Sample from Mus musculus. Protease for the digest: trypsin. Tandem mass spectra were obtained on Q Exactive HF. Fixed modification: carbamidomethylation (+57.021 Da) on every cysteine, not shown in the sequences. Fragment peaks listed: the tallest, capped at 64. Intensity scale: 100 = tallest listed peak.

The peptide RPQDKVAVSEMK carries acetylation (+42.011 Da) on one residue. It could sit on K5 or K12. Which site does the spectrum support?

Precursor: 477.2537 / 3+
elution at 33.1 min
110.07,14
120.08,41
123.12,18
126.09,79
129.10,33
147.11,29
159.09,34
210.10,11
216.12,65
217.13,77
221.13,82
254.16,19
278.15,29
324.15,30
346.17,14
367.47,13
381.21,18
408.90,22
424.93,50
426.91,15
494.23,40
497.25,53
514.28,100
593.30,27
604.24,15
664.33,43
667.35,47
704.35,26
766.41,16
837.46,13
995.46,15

The signal assigned to y4 at 494.23, y6 at 664.33 and b5 at 667.35 is compatible with K5 and not with K12. RPQDK(ac)VAVSEMK, with K5 as the site.

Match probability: 99%
Annotated peaks: 126.09 [imm K(ac)-NH3] | 129.10 [y1-H2O] | 147.11 [y1] | 254.16 [b2] | 278.15 [y2] | 494.23 [y4] | 497.25 [b4] | 593.30 [y5] | 664.33 [y6] | 667.35 [b5] | 766.41 [b6] | 837.46 [b7]